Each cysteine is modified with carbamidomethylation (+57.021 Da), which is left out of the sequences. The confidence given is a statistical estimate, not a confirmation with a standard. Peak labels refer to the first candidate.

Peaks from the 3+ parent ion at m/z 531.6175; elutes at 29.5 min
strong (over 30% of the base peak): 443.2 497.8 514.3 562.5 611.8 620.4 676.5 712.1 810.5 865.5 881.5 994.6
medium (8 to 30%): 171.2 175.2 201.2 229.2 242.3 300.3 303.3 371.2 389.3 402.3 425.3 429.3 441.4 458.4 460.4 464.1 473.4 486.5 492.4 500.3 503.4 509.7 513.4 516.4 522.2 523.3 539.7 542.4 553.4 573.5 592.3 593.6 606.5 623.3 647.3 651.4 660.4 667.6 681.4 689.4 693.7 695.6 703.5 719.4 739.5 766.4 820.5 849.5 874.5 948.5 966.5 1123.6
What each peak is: 175.2 is y1 +R, 303.3 is y3 +AG, 402.3 is y4 +V, 473.4 is y5 +A, 681.4 is y7 +AH, 810.5 is y8 +E, 881.5 is y9 +A, 441.4 is y9^2+, 994.6 is y10 +I, 497.8 is y10^2+, 1123.6 is y11 +E, 562.5 is y11^2+, 611.8 is y12^2+ +V, 676.5 is y13^2+ +E, 712.1 is y14^2+ +A, 171.2 is b2 +AV, 242.3 is b3 +A, 371.2 is b4 +E, 492.4 is b10^2+
Possible sequences:
1. AVAEVEIAEAHAVAGR (prob. 99%)
Molecular formula: C68H113N21O23
Calculated monoisotopic mass: 1591.8318 Da
Error: -0.7 ppm
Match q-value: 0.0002
Observed mass: 1591.831 Da
Residues whose order the peaks leave open: A1-V2, A14-G15

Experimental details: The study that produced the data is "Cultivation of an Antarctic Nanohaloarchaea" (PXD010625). Cell pellet bead-beaten in RIPA buffer; proteins separated on 3-8% Tris-acetate gel, silver-stained, sliced by size range, reduced, alkylated, trypsin-digested in gel; nanoLC-MS/MS on Orbitrap Fusion Lumos. Conditions of this sample: run type: fraction series; organism: Candidatus Nanohaloarchaeum antarcticus with Halorubrum lacusprofundi (enrichment co-culture); material: cells (whole cell protein extract); extract: SDS-PAGE gel slice, in-gel trypsin digest; fraction: gel slice below 52 kDa. Proteins were digested with trypsin. Recorded on Orbitrap Fusion Lumos. Expect fragment mass errors of up to 0.5 m/z.